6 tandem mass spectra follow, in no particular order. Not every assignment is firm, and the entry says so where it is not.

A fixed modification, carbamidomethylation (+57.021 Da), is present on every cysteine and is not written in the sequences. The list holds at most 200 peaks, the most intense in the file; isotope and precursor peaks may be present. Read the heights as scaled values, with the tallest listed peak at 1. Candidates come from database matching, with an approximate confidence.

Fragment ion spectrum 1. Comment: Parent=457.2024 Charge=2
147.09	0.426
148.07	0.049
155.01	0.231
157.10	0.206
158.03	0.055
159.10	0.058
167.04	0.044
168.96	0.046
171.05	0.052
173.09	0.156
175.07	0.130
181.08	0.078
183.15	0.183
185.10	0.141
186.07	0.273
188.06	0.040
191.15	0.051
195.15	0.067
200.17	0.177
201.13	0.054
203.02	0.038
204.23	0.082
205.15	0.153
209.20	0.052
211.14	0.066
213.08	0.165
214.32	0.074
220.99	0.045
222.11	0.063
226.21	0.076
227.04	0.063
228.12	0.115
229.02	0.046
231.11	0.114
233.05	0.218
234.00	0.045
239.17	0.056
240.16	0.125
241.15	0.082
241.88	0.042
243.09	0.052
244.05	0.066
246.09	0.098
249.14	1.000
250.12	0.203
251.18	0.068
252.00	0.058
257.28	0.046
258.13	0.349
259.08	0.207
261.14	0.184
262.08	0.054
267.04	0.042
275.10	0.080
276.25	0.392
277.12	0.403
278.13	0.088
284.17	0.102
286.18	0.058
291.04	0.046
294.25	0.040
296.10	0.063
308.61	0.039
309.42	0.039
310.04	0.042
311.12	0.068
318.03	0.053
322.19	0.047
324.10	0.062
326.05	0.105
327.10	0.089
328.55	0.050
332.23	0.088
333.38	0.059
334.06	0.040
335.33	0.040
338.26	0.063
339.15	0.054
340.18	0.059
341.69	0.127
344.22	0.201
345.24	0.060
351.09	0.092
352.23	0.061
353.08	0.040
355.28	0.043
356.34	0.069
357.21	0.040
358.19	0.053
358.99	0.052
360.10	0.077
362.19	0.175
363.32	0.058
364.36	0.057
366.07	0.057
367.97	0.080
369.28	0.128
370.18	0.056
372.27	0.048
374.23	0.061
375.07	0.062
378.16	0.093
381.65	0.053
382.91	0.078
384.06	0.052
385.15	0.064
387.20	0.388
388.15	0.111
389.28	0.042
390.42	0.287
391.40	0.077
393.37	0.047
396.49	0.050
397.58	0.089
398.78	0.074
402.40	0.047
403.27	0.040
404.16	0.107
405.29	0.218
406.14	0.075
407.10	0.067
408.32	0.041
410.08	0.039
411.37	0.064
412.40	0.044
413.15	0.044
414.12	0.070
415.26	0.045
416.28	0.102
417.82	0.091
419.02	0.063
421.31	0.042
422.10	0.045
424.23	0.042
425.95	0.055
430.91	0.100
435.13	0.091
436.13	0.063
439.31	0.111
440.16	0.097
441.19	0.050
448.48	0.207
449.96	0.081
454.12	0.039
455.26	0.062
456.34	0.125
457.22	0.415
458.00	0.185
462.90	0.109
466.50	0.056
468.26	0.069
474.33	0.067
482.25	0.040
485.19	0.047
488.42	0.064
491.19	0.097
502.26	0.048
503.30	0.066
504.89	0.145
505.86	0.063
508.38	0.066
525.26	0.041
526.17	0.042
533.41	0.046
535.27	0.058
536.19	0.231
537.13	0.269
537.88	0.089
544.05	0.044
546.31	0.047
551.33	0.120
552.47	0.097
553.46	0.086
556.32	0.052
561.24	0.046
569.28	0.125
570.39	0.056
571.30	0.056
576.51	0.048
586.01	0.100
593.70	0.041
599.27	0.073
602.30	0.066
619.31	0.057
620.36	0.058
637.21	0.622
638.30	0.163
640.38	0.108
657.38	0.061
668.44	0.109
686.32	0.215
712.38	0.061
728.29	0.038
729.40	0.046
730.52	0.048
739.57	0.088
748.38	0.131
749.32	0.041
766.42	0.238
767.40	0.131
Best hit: FQ(+0.98)TMEEK
ID confidence: 0.99
Mods: deamidation on Q2
Explained intensity: 22%
Peak identities: y1 = 147.09, a2 = 249.14, y2 = 276.25, b2 = 277.12, b3 = 378.16, y3-H2O = 387.20, y3-H2O isotope = 388.15, y3 = 405.29, y3 isotope = 406.14, precursor-H2O 2+ = 448.48, b4-H2O = 491.19, y4 = 536.19, y5 = 637.21, y6 = 766.42

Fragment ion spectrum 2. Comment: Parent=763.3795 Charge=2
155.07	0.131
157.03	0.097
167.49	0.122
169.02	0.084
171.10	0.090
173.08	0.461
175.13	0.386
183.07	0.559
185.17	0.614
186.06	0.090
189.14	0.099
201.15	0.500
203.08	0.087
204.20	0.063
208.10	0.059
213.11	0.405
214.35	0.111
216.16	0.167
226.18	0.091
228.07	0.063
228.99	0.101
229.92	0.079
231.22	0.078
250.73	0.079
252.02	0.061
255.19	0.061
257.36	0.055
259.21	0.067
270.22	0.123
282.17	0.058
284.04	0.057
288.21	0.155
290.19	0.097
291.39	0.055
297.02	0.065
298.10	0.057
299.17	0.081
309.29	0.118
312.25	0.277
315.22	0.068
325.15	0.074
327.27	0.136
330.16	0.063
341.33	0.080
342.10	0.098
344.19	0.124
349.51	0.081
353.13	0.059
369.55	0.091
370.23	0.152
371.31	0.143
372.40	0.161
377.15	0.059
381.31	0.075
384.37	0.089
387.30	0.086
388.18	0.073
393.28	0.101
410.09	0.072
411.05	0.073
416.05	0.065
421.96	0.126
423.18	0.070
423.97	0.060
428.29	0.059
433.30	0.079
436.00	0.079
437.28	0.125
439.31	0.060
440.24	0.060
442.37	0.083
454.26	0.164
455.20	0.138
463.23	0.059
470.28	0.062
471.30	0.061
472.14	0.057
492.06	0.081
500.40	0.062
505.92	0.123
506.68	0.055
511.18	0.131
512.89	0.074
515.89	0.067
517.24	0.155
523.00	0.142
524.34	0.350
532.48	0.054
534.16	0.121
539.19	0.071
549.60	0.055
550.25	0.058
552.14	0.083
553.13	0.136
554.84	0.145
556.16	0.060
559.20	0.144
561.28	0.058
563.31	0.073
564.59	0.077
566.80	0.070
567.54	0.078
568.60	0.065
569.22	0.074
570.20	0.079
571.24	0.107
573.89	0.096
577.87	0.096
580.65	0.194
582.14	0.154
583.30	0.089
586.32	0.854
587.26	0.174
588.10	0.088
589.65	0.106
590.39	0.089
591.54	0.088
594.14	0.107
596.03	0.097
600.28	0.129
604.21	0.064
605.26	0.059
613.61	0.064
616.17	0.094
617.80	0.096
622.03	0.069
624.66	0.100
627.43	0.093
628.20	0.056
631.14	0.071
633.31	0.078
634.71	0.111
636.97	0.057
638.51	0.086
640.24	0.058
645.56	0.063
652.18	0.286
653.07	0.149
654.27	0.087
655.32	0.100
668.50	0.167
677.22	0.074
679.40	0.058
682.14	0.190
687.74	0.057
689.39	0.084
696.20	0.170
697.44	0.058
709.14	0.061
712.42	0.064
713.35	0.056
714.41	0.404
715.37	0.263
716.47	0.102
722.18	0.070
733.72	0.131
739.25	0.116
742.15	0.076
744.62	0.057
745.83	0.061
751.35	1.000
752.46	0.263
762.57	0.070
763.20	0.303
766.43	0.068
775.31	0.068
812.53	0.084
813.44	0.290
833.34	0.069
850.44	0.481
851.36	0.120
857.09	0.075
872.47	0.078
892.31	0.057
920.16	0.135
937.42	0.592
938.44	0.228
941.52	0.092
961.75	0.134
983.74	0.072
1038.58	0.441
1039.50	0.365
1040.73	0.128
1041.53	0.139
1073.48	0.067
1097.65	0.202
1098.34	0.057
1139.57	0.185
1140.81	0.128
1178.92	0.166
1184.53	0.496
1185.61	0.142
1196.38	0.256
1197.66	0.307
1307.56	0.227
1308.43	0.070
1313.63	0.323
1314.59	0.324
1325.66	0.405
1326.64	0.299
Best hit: VTQ(+0.98)GTTSVVQSFN(+0.98)R
ID confidence: 0.98
Mods: deamidation on Q3 and deamidation on N13
Explained intensity: 29%
Peak identities: a2 = 173.08, y1 = 175.13, b2-H2O = 183.07, b2 = 201.15, y2 = 290.19, b3-H2O = 312.25, b3 = 330.16, b4-NH3 = 370.23, b4 = 387.30, y3 = 437.28, b5-H2O = 470.28, y4 = 524.34, b6-H2O = 571.24, y5 = 652.18, y5 isotope = 653.07, y6 = 751.35, y6 isotope = 752.46, b8 = 775.31, y7 = 850.44, y7 isotope = 851.36, y8 = 937.42, y8 isotope = 938.44, y9 = 1038.58, y9 isotope = 1039.50, y10 = 1139.57, y12 = 1325.66, y12 isotope = 1326.64

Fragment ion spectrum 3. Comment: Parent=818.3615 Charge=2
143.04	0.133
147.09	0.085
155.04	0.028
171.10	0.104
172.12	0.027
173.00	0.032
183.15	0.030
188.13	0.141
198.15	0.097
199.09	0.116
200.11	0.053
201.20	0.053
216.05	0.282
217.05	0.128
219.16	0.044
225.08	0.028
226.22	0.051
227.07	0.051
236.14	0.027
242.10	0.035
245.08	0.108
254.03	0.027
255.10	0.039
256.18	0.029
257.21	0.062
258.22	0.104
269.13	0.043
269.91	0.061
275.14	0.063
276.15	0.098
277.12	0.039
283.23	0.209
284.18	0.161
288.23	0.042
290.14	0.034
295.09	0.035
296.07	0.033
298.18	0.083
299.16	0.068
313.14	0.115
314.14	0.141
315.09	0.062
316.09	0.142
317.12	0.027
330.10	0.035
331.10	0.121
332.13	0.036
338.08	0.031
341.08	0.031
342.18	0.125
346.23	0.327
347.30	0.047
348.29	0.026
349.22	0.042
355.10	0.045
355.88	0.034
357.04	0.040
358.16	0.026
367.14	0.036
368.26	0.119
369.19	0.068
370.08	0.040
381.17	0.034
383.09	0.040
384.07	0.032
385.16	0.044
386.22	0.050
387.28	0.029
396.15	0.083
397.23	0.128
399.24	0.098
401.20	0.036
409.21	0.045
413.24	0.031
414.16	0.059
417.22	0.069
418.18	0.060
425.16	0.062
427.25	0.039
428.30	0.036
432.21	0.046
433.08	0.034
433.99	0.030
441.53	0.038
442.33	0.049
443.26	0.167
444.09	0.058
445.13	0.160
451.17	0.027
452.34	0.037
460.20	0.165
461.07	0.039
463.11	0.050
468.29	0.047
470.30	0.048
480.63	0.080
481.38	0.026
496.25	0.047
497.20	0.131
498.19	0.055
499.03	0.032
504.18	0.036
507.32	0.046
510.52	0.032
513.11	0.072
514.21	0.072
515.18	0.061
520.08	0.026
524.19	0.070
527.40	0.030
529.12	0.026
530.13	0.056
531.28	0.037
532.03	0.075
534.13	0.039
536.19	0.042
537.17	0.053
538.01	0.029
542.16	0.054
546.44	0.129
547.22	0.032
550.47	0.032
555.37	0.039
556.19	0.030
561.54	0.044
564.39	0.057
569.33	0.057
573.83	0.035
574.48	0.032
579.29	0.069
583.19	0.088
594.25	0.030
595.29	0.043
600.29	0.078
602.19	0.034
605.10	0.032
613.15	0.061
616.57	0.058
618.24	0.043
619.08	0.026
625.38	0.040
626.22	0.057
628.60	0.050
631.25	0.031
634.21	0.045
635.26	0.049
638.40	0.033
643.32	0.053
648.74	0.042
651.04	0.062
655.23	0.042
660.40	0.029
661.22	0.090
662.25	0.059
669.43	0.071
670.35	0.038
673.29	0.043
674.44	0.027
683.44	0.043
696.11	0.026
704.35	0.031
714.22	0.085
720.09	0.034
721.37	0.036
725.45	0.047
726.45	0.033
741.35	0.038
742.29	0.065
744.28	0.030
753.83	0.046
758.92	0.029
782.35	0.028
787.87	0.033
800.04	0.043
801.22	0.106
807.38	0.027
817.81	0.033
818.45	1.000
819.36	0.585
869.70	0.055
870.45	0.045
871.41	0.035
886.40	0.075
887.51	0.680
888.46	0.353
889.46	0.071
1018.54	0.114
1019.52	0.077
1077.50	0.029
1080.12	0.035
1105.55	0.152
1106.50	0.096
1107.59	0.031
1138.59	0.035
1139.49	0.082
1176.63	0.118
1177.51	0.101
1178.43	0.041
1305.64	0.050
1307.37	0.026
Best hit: NTDQ(+0.98)ASMPEN(+0.98)TVAQK
ID confidence: 0.98
Mods: deamidation on Q4 and deamidation on N10
Explained intensity: 29%
Peak identities: y1 = 147.09, a2 = 188.13, b2-H2O = 198.15, b2-NH3 = 199.09, b2 = 216.05, y2-H2O = 257.21, y2 = 275.14, b3-H2O = 313.14, b3-NH3 = 314.14, b3 = 331.10, y3 = 346.23, y4-H2O = 427.25, a4 = 432.21, b4-NH3 = 443.26, b4-NH3 isotope = 444.09, b4 = 460.20, b4 isotope = 461.07, b5-NH3 = 514.21, y5 = 546.44, b6-H2O = 600.29, b6 = 618.24, y6-H2O = 643.32, y8-NH3 = 870.45, y8 = 887.51, y8 isotope = 888.46, y9 = 1018.54, y9 isotope = 1019.52, y10 = 1105.55, y10 isotope = 1106.50, y11 = 1176.63, y11 isotope = 1177.51, y12 = 1305.64

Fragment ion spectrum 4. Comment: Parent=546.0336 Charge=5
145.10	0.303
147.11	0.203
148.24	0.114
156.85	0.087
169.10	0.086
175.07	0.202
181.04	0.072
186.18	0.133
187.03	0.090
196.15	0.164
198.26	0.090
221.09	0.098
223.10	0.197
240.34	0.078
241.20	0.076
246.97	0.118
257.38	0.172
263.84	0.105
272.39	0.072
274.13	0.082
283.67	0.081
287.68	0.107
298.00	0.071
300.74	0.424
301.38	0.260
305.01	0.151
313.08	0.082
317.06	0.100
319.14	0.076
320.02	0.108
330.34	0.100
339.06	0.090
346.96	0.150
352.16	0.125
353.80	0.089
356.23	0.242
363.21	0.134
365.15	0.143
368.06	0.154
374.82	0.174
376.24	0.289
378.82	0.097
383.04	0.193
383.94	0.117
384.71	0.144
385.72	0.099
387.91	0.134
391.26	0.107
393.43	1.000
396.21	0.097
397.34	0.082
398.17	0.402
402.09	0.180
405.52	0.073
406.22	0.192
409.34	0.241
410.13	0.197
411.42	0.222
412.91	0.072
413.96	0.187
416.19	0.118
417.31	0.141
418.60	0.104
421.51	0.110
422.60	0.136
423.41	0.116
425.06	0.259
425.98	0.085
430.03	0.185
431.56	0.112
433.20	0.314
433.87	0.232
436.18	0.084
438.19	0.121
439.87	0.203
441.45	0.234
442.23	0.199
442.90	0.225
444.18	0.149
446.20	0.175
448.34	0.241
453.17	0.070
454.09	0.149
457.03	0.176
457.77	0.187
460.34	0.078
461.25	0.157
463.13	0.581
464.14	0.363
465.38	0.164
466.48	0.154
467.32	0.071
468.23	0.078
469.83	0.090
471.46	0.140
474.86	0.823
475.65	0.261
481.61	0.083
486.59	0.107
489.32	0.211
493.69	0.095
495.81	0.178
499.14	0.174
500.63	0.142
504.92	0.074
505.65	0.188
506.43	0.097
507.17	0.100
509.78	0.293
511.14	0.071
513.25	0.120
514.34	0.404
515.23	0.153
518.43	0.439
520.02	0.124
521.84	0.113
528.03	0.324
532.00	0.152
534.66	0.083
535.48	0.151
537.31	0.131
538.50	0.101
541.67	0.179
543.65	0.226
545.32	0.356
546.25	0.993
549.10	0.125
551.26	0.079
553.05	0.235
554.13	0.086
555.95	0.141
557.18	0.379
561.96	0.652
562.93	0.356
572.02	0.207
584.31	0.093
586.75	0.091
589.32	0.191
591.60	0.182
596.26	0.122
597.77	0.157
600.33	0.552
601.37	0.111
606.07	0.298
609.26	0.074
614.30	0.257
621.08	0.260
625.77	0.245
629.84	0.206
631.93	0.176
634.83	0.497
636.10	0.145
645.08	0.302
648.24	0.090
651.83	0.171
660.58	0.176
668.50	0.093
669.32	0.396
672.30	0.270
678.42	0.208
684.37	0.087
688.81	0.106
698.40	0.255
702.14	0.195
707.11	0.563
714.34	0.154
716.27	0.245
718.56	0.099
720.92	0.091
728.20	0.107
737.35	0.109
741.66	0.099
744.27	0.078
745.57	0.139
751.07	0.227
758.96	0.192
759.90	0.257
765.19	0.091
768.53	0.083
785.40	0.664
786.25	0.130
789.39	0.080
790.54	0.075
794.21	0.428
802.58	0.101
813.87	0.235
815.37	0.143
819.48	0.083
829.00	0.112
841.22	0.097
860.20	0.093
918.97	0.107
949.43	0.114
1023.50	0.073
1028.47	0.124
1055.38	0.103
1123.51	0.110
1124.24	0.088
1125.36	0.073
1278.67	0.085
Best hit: SGQ(+0.98)SSRGEQHGSSSGSSSSYGQHGSGSR
ID confidence: 0.45
Other candidates: SGQSSRGEQ(+0.98)HGSSSGSSSSYGQHGSGSR (0.40); something unlisted (0.15)
Peak identities for the leading candidate: b2 = 145.10, y1 = 175.07, b3 = 274.13, y6 2+ = 300.74, y3 = 319.14, y8 2+ = 393.43, y4 = 406.22, b5 = 448.34, y5 = 463.13, y9 2+ = 474.86, y10 2+ = 518.43, b11 2+ = 557.18, y11 2+ = 561.96, y6 = 600.33, y6 isotope = 601.37, y15 2+ = 720.92, y8 = 785.40, y8 isotope = 786.25, b10 = 1055.38

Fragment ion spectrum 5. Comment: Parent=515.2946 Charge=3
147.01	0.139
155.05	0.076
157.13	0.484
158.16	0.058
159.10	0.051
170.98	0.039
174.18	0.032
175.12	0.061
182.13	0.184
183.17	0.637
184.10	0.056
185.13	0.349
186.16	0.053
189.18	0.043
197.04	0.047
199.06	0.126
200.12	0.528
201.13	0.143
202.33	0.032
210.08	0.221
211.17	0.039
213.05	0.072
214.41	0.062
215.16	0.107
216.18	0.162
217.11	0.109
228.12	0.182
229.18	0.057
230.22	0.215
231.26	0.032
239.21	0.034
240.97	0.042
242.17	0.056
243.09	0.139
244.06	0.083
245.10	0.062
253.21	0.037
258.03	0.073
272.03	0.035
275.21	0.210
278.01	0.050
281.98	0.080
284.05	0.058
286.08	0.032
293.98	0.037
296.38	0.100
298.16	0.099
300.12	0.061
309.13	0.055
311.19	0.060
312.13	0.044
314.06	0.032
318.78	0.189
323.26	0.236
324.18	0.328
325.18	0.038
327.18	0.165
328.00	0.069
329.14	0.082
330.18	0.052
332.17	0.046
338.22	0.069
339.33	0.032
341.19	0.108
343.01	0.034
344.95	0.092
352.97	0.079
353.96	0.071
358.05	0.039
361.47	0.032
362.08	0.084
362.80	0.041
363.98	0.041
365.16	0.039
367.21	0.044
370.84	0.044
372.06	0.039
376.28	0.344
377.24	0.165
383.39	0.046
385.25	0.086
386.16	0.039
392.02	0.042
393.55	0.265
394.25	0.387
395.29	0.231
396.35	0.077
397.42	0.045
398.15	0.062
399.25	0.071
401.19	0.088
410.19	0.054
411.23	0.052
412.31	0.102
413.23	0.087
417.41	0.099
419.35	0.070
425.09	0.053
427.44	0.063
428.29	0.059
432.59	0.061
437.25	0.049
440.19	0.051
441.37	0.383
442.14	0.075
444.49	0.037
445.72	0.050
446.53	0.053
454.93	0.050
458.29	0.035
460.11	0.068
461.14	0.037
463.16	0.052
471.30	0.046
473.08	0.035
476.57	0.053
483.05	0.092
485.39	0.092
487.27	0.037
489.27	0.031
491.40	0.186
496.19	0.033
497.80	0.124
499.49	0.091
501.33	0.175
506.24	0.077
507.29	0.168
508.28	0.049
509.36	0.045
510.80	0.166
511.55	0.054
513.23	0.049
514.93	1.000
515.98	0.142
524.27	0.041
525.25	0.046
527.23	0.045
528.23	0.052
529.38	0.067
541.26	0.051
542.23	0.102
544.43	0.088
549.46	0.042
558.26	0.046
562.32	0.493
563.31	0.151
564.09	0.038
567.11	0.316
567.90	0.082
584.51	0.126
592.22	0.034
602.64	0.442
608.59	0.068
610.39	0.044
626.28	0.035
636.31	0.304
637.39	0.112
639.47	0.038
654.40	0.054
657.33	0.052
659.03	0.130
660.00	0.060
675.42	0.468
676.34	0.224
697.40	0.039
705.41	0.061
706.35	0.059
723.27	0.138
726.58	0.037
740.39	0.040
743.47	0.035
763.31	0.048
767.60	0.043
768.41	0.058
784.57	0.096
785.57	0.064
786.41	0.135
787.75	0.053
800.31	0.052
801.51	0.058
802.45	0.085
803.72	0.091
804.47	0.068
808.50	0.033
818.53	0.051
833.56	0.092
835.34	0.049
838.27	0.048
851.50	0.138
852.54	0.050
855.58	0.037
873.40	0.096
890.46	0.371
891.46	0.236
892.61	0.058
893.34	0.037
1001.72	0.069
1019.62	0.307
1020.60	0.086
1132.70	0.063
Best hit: QVLALQ(+0.98)SQLADTKK
ID confidence: 0.60
Other candidates: QVLALQSQ(+0.98)LADTKK (0.35)
Peak identities for the leading candidate: a2 = 200.12, b2 = 228.12, y2 = 275.21, b3-H2O = 323.26, b3-NH3 = 324.18, b3 = 341.19, y3 = 376.28, b4-H2O = 394.25, b4 = 412.31, y8 2+ = 445.72, b5-H2O = 507.29, b5 = 525.25, y5 = 562.32, y5 isotope = 563.31, y10 2+ = 567.11, y11 2+ = 602.64, b6 = 654.40, y12 2+ = 659.03, y6 = 675.42, y6 isotope = 676.34, y8 = 890.46, y8 isotope = 891.46, y9 = 1019.62, y9 isotope = 1020.60, y10 = 1132.70

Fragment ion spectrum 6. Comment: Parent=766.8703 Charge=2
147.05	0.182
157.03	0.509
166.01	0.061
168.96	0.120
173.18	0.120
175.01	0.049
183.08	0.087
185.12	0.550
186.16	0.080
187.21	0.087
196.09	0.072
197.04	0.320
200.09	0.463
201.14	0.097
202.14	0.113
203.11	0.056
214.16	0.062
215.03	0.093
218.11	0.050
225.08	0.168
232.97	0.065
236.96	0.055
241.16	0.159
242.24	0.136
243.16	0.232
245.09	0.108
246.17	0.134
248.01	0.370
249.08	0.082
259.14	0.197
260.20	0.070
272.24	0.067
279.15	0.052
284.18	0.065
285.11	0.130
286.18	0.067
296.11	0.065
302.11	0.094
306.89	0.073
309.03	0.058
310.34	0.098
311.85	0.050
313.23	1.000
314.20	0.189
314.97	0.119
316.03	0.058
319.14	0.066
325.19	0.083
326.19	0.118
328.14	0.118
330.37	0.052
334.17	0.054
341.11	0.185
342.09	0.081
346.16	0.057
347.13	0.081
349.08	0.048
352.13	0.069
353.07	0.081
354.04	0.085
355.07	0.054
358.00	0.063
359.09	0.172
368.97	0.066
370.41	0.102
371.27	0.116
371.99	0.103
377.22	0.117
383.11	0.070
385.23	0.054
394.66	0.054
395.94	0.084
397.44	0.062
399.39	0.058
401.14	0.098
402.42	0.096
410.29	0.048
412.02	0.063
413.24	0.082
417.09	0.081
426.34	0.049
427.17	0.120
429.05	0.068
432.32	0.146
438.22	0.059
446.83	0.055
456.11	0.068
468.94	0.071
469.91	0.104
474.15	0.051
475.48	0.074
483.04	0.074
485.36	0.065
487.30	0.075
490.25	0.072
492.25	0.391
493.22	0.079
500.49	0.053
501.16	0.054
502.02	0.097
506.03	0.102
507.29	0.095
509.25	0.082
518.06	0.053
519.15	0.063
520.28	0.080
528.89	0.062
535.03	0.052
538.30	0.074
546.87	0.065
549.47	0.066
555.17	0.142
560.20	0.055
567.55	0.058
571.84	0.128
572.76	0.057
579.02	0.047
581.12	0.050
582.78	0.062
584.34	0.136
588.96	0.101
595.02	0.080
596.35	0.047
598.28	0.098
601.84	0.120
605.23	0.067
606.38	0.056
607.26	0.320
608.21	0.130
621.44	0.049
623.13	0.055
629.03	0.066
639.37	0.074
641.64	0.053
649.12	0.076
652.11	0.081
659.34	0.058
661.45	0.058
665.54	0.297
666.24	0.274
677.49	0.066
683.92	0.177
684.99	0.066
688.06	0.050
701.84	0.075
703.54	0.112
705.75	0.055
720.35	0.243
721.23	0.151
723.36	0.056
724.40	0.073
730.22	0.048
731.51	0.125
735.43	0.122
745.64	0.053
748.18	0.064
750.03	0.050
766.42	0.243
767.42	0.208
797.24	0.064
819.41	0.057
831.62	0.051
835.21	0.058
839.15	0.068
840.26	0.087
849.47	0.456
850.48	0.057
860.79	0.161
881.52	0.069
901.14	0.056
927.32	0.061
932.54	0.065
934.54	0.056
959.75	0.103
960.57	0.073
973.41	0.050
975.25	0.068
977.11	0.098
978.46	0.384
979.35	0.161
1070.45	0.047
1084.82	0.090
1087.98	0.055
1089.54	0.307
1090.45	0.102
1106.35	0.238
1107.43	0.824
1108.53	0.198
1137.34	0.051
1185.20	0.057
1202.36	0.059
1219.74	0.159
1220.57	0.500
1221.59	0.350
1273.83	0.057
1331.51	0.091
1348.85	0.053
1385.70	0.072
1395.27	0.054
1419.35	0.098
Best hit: IAQLEEQ(+0.98)LDN(+0.98)ETK
ID confidence: 0.98
Mods: deamidation on Q7 and deamidation on N10
Explained intensity: 31%
Peak identities: y1 = 147.05, a2 = 157.03, b2 = 185.12, y2 = 248.01, a3 = 285.11, b3-NH3 = 296.11, b3 = 313.23, y3 = 377.22, b4 = 426.34, y4 = 492.25, y4 isotope = 493.22, b5-NH3 = 538.30, y5 = 607.26, y5 isotope = 608.21, y6 = 720.35, y7 = 849.47, y7 isotope = 850.48, y8 = 978.46, y8 isotope = 979.35, y9 = 1107.43, y9 isotope = 1108.53, y10 = 1220.57, y10 isotope = 1221.59

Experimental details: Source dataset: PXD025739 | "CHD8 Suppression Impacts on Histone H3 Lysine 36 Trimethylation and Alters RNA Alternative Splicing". The origin of the sample is Homo sapiens. Experimental condition: strain: iPSC-derived neural progenitor line GM8330-8; material: nuclear fraction; treatment: CHD8 immunoprecipitation (antibody NB100-60418, C-terminal); extract: co-immunoprecipitate, in-gel trypsin digest. Digestion enzyme: trypsin. Spectra were acquired by HCD fragmentation; the instrument was Orbitrap Fusion. Low-resolution MS/MS; allow 0.5 m/z on fragment masses.